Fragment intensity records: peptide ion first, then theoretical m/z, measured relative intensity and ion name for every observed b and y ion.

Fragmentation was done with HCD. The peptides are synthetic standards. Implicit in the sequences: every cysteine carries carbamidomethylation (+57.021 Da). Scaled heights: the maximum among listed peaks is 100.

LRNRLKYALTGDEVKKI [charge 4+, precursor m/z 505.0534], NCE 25
467.937 <17%> "b12+++"
629.371 <17%> "b16+++"
635.374 <100%> "y16+++"
701.402 <33%> "b12++"

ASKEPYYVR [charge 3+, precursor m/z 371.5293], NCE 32
159.076 <5%> "b2"
175.119 <60%> "y1"
219.129 <2%> "y3++"
274.187 <40%> "y2"
287.171 <5%> "b3"
349.187 <4%> "y5++"
416.214 <22%> "b4"
437.251 <100%> "y3"
477.756 <3%> "y7++"
513.267 <13%> "b5"
600.314 <21%> "y4"
676.330 <2%> "b6"
697.367 <68%> "y5"
826.409 <19%> "y6"

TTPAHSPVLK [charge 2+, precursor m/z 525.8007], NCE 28
147.113 <5%> "y1"
203.103 <12%> "b2"
260.197 <3%> "y2"
340.708 <8%> "y6++"
376.227 <2%> "y7++"
424.753 <100%> "y8++"
456.318 <4%> "y4"
475.277 <5%> "y9++"
543.350 <5%> "y5"
680.409 <7%> "y6"
751.446 <4%> "y7"
791.405 <2%> "b8"
848.499 <33%> "y8"
904.489 <2%> "b9"

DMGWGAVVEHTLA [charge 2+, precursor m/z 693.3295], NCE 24
203.139 <7%> "y2"
247.075 <21%> "b2"
304.096 <30%> "b3"
304.187 <2%> "y3"
441.246 <12%> "y4"
490.175 <28%> "b4"
541.785 <17%> "y10++"
547.197 <13%> "b5"
570.288 <32%> "y5"
592.264 <19%> "b11++"
618.234 <19%> "b6"
635.816 <3%> "y12++"
648.806 <19%> "b12++"
669.357 <42%> "y6"
717.302 <19%> "b7"
768.425 <32%> "y7"
816.371 <5%> "b8"
839.462 <18%> "y8"
896.484 <100%> "y9"
945.413 <2%> "b9"
1082.563 <10%> "y10"
1139.584 <27%> "y11"
1183.520 <9%> "b11"

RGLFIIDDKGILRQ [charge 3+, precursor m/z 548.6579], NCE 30
147.076 <11%> "y1"
303.178 <5%> "y2"
357.735 <25%> "y6++"
415.248 <52%> "y7++"
416.262 <23%> "y3"
472.762 <8%> "y8++"
529.346 <12%> "y4"
529.803 <5%> "b9++"
558.314 <9%> "b10++"
586.367 <100%> "y5"
587.366 <62%> "b5"
614.856 <5%> "b11++"
700.450 <17%> "b6"
714.462 <6%> "y6"
749.449 <3%> "b13++"
815.477 <52%> "b7"
829.489 <6%> "y7"
930.504 <31%> "b8"
944.516 <8%> "y8"
1058.599 <2%> "b9"

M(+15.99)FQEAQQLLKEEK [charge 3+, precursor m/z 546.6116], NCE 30
147.113 <49%> "y1"
267.150 <7%> "y4++"
276.155 <47%> "y2"
295.111 <40%> "b2"
323.692 <7%> "y5++"
380.234 <9%> "y6++"
405.198 <24%> "y3"
423.170 <22%> "b3"
444.263 <16%> "y7++"
508.293 <20%> "y8++"
533.293 <40%> "y4"
543.811 <73%> "y9++"
552.212 <18%> "b4"
608.333 <100%> "y10++"
617.318 <4%> "b10++"
623.249 <13%> "b5"
646.377 <62%> "y5"
672.362 <93%> "y11++"
745.896 <60%> "y12++"
759.461 <47%> "y6"
887.520 <24%> "y7"
992.451 <4%> "b8"
1015.578 <7%> "y8"
1086.615 <11%> "y9"
1215.658 <9%> "y10"

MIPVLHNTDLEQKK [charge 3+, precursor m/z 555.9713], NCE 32
147.113 <11%> "y1"
245.132 <18%> "b2"
275.208 <8%> "y2"
323.200 <3%> "y5++"
403.266 <6%> "y3"
431.237 <2%> "y7++"
488.259 <2%> "y8++"
532.309 <5%> "y4"
556.788 <23%> "y9++"
613.330 <31%> "y10++"
645.393 <8%> "y5"
662.865 <11%> "y11++"
711.391 <100%> "y12++"
760.401 <7%> "b13++"
767.933 <2%> "y13++"
861.468 <5%> "y7"
975.511 <13%> "y8"
1112.569 <9%> "y9"
1225.654 <4%> "y10"

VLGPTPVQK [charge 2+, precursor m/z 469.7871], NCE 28
147.113 <3%> "y1"
213.160 <26%> "b2"
270.181 <5%> "b3"
275.171 <3%> "y2"
335.200 <17%> "y6++"
363.711 <8%> "y7++"
420.253 <5%> "y8++"
471.293 <29%> "y4"
572.340 <6%> "y5"
669.393 <12%> "y6"
726.414 <100%> "y7"
839.499 <10%> "y8"

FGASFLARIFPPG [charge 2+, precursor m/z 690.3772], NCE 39
173.092 <69%> "y2"
205.097 <34%> "b2"
270.145 <100%> "y3"
276.134 <7%> "b3"
363.166 <3%> "b4"
417.213 <2%> "y4"
425.732 <4%> "b8++"
510.235 <2%> "b5"
623.319 <1%> "b6"
686.398 <4%> "y6"
757.436 <10%> "y7"
850.457 <24%> "b8"
870.520 <13%> "y8"
963.541 <13%> "b9"
1017.588 <9%> "y9"
1104.620 <9%> "y10"
1110.609 <13%> "b10"
1175.657 <3%> "y11"
1232.679 <4%> "y12"

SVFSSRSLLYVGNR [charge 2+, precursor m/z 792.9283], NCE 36
175.119 <100%> "y1"
187.108 <73%> "b2"
289.162 <15%> "y2"
334.176 <23%> "b3"
346.183 <40%> "y3"
376.190 <2%> "b7++"
421.208 <6%> "b4"
432.732 <2%> "b8++"
445.252 <36%> "y4"
539.312 <8%> "y9++"
570.806 <2%> "b10++"
582.828 <13%> "y10++"
608.315 <62%> "y5"
626.344 <13%> "y11++"
664.341 <22%> "b6"
699.878 <17%> "y12++"
721.399 <47%> "y6"
749.412 <8%> "y13++"
751.373 <12%> "b7"
834.483 <36%> "y7"
864.457 <23%> "b8"
921.515 <77%> "y8"
977.541 <61%> "b9"
1140.605 <51%> "b10"
1239.673 <22%> "b11"
1296.695 <12%> "b12"
1410.738 <24%> "b13"

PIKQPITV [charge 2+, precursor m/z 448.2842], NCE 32
118.086 <33%> "y1"
211.144 <47%> "b2"
219.134 <100%> "y2"
234.152 <1%> "b4++"
282.679 <28%> "b5++"
332.218 <2%> "y3"
339.239 <20%> "b3"
389.745 <5%> "b7++"
429.271 <32%> "y4"
467.298 <69%> "b4"
564.350 <13%> "b5"
677.434 <21%> "b6"
685.424 <19%> "y6"
778.482 <4%> "b7"
798.508 <10%> "y7"

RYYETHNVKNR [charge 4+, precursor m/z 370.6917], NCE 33
175.119 <27%> "y1"
256.481 <3%> "y6+++"
289.162 <41%> "y2"
290.163 <6%> "y7+++"
315.688 <5%> "y5++"
320.172 <88%> "b2"
322.147 <3%> "b7+++"
384.217 <50%> "y6++"
417.257 <39%> "y3"
425.696 <5%> "b6++"
434.741 <20%> "y7++"
482.717 <6%> "b7++"
483.235 <52%> "b3"
516.325 <36%> "y4"
612.278 <19%> "b4"
630.368 <100%> "y5"
713.325 <11%> "b5"
767.427 <8%> "y6"

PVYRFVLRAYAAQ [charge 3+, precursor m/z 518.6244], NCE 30
147.076 <36%> "y1"
197.128 <3%> "b2"
218.114 <7%> "y2"
446.256 <9%> "y8++"
516.311 <5%> "b8++"
551.830 <3%> "b9++"
633.361 <20%> "b10++"
668.880 <84%> "b11++"
679.372 <20%> "y11++"
704.398 <100%> "b12++"
728.907 <14%> "y12++"